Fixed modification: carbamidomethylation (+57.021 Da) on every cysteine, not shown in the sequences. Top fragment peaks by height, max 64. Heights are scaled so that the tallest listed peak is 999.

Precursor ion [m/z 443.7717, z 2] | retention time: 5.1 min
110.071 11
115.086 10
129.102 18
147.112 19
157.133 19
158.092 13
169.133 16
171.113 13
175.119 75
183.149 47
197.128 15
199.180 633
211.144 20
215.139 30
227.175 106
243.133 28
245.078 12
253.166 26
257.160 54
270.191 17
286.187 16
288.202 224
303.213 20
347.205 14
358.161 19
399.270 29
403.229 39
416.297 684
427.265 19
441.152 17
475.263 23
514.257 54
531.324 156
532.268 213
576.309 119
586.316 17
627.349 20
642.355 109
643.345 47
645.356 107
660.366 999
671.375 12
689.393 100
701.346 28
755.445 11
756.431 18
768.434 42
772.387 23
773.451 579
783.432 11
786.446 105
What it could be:
1) LIEDIRK | low
2) LIEDLRK | low
3) LLEDLRK | very low
Leucine and isoleucine cannot be told apart here.
Precursor neutral mass: 885.529 Da
What each peak is for the leading candidate: y1 (147.112), y2 (303.213), y3 (416.297), y4 (531.324), y5 (660.366), y6 (773.451), b2 (227.175), y1-H2O (129.102), y2-NH3 (286.187), y3-NH3 (399.270), y4-H2O 2+ (257.160), y5-H2O (642.355), y5-NH3 (643.345), y6-H2O (755.445), y6-NH3 (756.431), a2 (199.180), internal-IE-CO (215.139), internal-IE (243.133), internal-ED (245.078), internal-IR (270.191), internal-IED (358.161), internal-EDIR (514.257)

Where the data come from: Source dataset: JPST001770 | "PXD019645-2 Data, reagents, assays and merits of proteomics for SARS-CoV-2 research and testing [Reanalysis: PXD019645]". The proteins had been digested by trypsin. Mass spectrometer: Orbitrap Fusion Lumos.